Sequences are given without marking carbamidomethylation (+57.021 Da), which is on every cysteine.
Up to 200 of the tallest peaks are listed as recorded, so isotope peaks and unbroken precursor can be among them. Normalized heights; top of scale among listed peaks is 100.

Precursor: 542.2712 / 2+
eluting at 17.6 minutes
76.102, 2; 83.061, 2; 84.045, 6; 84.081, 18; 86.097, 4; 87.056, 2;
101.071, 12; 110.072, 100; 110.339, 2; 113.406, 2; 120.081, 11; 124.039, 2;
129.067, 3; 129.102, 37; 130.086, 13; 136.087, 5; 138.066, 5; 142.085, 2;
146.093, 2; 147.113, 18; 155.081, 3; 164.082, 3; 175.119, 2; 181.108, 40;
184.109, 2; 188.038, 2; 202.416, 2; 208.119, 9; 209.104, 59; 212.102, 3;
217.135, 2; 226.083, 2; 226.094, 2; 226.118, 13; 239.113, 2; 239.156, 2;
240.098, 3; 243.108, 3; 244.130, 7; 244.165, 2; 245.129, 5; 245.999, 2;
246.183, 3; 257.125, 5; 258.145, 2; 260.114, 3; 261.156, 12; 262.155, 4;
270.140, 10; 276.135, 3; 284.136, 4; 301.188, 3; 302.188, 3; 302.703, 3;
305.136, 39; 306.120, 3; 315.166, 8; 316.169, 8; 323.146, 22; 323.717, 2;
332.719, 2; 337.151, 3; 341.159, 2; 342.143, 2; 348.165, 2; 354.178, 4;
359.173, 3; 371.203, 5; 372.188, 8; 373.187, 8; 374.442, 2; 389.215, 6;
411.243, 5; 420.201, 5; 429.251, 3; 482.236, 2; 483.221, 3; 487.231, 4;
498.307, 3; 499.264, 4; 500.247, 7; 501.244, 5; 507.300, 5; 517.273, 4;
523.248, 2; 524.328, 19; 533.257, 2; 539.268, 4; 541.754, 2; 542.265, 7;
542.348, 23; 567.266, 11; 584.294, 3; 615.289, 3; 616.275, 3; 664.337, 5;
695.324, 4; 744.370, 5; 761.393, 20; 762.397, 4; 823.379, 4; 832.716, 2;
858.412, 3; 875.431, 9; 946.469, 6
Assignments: 147.113 (y1 +K), 261.156 (y2 +N), 389.215 (y3 +Q), 517.273 (y4 +Q), 664.337 (y5 +F), 761.393 (y6 +P), 875.431 (y7 +N), 946.469 (y8 +A), 209.104 (b2 +HA), 323.146 (b3 +N), 420.201 (b4 +P), 567.266 (b5 +F), 284.136 (b5++), 695.324 (b6 +Q), 348.165 (b6++), 823.379 (b7 +Q), 129.102 (y1-H2O), 130.086 (y1-NH3), 244.130 (y2-NH3), 371.203 (y3-H2O), 372.188 (y3-NH3), 499.264 (y4-H2O), 500.247 (y4-NH3), 744.370 (y6-NH3), 858.412 (y7-NH3), 305.136 (b3-H2O), 306.120 (b3-NH3), 181.108 (a2), 539.268 (a5), 533.257 (parent-H2O++), 184.109 (int NP-CO), 212.102 (int NP), 217.135 (int PF-CO), 243.108 (int QN), 245.129 (int PF), 257.125 (int QQ), 276.135 (int FQ), 359.173 (int NPF), 373.187 (int PFQ), 487.231 (int NPFQ), 501.244 (int PFQQ), 615.289 (int PFQQN), 84.045 (imm(Q-NH3)), 84.081 (imm(K-NH3)), 87.056 (imm(N)), 101.071 (imm(Q)), 110.072 (imm(H)), 120.081 (imm(F)), 762.397 (y6 isotope)
Peptide: HANPFQQNK, 0.99
PTMs: none | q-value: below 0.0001 | Order taken from the database: none

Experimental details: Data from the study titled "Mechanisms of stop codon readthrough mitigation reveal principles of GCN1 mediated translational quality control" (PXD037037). The study covers Caenorhabditis elegans and Homo sapiens. The enzyme used for digestion was trypsin. Fragmentation: HCD; instrument: Q Exactive HF.